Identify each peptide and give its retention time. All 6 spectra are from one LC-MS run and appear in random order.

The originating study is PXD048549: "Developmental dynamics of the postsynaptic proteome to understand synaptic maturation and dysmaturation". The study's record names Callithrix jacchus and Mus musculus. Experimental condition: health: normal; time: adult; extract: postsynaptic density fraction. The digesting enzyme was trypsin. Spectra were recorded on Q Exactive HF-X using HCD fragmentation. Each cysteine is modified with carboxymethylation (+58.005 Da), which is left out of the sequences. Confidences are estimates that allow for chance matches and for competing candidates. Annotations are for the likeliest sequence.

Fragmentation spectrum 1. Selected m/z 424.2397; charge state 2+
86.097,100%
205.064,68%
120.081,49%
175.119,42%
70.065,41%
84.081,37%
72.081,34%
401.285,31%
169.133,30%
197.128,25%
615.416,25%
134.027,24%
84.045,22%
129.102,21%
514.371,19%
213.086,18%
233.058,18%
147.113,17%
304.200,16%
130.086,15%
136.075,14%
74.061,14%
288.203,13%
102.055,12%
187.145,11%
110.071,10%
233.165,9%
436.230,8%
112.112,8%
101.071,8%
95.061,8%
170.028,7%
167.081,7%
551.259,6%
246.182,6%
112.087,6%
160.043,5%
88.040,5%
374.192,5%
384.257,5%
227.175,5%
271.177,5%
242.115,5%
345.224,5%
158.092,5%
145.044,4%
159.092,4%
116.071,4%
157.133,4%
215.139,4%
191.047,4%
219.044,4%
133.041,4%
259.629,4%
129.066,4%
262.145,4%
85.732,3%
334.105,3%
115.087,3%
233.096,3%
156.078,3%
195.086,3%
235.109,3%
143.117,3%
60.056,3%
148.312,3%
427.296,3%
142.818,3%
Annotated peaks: {"175.119": "y_1", "288.203": "y_2", "401.285": "y_3", "514.371": "y_4", "615.416": "y_5", "233.058": "b_2", "334.105": "b_3", "158.092": "y_1-NH3", "271.177": "y_2-NH3", "384.257": "y_3-NH3", "205.064": "a_2", "74.061": "T immonium", "86.097": "L/I immonium", "112.087": "R-NH3 immonium"}
Proposed sequence: ACTILLR
Estimated confidence: secure
Elution time: 156.7 minutes

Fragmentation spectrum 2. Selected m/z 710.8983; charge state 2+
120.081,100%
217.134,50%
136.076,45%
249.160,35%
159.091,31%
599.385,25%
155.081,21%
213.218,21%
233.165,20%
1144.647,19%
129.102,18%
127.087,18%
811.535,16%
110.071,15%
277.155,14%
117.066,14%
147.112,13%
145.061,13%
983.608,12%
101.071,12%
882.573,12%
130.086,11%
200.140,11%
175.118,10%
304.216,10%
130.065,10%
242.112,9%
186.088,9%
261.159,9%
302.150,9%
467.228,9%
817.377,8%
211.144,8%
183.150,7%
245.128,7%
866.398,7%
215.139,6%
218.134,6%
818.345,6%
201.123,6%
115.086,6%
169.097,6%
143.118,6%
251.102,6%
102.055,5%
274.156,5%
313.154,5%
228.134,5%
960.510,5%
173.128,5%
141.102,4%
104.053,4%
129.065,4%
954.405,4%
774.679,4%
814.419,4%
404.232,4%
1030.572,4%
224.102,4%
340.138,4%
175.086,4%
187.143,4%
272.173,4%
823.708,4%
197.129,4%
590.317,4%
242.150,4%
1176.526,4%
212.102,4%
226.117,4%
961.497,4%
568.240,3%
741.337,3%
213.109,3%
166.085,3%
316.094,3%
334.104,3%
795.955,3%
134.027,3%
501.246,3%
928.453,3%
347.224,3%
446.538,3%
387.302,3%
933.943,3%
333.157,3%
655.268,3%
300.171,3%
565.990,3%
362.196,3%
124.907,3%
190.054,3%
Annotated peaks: {"175.118": "y_1", "599.385": "y_5", "811.535": "y_7", "882.573": "y_8", "983.608": "y_9", "1144.647": "y_10", "277.155": "b_2", "249.160": "a_2", "316.094": "internal CTA-H2O", "334.104": "internal CTA", "136.076": "Y immonium"}
Proposed sequence: YLCTAVLPLLTR
Estimated confidence: secure
Elution time: 221.2 minutes

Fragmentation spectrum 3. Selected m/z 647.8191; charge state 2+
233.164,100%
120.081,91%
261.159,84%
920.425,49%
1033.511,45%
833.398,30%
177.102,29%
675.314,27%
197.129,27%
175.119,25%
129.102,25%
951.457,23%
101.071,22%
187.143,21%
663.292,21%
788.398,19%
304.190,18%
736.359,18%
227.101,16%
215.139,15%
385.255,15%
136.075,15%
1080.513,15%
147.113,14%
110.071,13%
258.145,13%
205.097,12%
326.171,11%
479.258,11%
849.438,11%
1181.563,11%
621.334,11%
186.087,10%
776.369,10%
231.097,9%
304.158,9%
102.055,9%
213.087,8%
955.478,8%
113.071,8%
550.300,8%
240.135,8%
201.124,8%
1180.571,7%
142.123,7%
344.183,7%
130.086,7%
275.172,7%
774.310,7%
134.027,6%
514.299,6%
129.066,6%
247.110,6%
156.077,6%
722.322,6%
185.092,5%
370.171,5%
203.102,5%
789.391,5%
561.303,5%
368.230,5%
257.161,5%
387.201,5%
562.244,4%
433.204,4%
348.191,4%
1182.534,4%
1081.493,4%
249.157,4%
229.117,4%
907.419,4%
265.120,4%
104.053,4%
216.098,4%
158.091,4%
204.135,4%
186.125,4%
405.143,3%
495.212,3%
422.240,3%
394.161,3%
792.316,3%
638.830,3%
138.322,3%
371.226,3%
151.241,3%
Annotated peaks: {"175.119": "y_1", "385.255": "y_3", "514.299": "y_4", "675.314": "y_5", "788.398": "y_6", "951.457": "y_7", "1080.513": "y_8", "1181.563": "y_9", "215.139": "b_2", "344.183": "b_3", "158.091": "y_1-NH3", "368.230": "y_3-NH3", "197.129": "b_2-H2O", "326.171": "b_3-H2O", "187.143": "a_2", "394.161": "internal TEY", "102.055": "E immonium", "136.075": "Y immonium"}
Proposed sequence: ITEYLCEPLR
Estimated confidence: secure
Likely interfering peptide: IFLSGITEEER (2+), giving b_2 261.159, y_3 433.204, y_4 562.244, y_5 663.292, y_7 833.398, y_9 1033.511
Elution time: 194.3 minutes

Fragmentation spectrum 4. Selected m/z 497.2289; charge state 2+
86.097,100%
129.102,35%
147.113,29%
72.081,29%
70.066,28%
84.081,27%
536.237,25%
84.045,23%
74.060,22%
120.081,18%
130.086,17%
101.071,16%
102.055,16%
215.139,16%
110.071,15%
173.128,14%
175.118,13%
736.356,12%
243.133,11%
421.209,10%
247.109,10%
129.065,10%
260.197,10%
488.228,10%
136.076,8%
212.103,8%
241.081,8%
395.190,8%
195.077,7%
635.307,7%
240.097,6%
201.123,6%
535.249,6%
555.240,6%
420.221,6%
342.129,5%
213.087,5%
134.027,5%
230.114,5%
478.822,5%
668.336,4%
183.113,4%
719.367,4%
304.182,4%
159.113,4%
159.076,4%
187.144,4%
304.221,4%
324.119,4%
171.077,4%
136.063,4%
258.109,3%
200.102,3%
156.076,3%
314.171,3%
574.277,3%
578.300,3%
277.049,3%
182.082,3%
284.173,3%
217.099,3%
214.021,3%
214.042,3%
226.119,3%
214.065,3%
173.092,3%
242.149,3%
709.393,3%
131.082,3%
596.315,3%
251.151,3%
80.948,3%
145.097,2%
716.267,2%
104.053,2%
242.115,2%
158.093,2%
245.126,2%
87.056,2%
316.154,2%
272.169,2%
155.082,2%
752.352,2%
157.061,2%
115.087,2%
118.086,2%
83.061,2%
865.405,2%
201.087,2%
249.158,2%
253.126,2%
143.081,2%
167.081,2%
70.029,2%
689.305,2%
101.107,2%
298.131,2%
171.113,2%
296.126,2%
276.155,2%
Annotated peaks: {"147.113": "y_1", "260.197": "y_2", "421.209": "y_3", "536.237": "y_4", "635.307": "y_5", "736.356": "y_6", "865.405": "y_7", "258.109": "b_2", "129.102": "y_1-H2O", "130.086": "y_1-NH3", "240.097": "b_2-H2O", "241.081": "b_2-NH3", "342.129": "b_3-NH3", "555.240": "b_5-H2O", "716.267": "b_6-H2O", "101.071": "a_1", "230.114": "a_2", "488.228": "prec-H2O++", "72.081": "V immonium", "74.060": "T immonium", "84.045": "E-H2O immonium", "84.081": "K-NH3 immonium", "86.097": "L/I immonium", "101.107": "K immonium", "102.055": "E immonium"}
Proposed sequence: QETVDCLK
Estimated confidence: probable
Elution time: 78.2 minutes

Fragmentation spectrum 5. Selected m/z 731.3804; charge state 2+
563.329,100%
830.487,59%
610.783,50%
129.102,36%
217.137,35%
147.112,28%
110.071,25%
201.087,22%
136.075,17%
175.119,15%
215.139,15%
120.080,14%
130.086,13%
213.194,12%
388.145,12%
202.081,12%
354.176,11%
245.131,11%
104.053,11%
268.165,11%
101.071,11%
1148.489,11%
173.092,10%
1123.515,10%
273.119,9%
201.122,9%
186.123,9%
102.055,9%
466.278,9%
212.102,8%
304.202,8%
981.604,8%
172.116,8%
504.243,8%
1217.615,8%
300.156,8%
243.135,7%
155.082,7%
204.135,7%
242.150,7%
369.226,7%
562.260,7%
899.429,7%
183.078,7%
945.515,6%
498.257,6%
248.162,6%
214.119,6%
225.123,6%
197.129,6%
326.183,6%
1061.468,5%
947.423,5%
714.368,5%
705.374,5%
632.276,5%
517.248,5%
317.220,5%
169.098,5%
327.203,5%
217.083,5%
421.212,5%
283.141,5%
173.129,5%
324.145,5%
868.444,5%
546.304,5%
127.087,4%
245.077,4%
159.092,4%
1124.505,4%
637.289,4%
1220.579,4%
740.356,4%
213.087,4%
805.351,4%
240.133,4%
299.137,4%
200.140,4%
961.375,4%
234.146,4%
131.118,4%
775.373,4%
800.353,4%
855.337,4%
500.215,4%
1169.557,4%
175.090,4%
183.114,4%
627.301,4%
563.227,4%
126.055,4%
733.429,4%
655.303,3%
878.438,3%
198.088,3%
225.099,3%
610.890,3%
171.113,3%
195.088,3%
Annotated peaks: {"175.119": "y_1", "369.226": "y_3", "466.278": "y_4", "563.329": "y_5", "733.429": "y_7", "830.487": "y_8", "945.515": "y_9", "1217.615": "y_12", "245.131": "b_2", "517.248": "b_5", "632.276": "b_6", "899.429": "b_9", "546.304": "y_5-NH3", "500.215": "b_5-NH3", "217.137": "a_2", "268.165": "internal PGI", "273.119": "internal SNA", "388.145": "internal SNAD", "104.053": "M immonium"}
Proposed sequence: MISNADPGIPPPPR
Estimated confidence: secure
Elution time: 172.8 minutes

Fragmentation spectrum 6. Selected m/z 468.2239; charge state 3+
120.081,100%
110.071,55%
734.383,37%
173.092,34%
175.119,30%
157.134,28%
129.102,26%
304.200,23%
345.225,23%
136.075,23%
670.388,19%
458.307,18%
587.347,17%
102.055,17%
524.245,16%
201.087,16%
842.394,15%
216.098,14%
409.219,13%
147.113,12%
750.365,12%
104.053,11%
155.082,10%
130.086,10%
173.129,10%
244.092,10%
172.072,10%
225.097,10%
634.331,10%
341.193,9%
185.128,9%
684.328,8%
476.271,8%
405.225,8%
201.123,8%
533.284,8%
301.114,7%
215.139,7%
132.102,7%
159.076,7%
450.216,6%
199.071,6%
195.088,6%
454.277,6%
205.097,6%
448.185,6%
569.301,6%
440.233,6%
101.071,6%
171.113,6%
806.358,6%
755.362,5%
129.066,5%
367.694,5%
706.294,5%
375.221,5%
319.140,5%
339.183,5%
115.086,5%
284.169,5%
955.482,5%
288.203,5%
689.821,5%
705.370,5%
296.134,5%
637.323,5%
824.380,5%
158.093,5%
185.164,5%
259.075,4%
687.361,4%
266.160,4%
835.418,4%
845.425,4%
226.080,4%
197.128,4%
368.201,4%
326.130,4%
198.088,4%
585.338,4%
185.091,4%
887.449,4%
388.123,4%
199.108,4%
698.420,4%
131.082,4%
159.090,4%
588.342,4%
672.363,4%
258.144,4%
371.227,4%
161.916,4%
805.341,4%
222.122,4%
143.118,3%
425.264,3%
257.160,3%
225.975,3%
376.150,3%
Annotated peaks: {"147.113": "y_1", "284.169": "y_2", "341.193": "y_3", "454.277": "y_4", "569.301": "y_5", "684.328": "y_6", "755.362": "y_7", "842.394": "y_8", "955.482": "y_9", "205.097": "b_2", "319.140": "b_3", "448.185": "b_4", "129.102": "y_1-H2O", "130.086": "y_1-NH3", "266.160": "y_2-H2O", "824.380": "y_8-H2O", "301.114": "internal GNE", "102.055": "E immonium", "110.071": "H immonium", "120.081": "F immonium"}
Proposed sequence: FGNELSADDLGHK
Estimated confidence: secure
Likely interfering peptide: KQQISLATQMVR (3+), giving y_1 175.119, b_2 257.160, y_3 405.225, y_4 533.284, b_5 585.338, y_5 634.331, b_6 698.420, y_6 705.370
Elution time: 156.3 minutes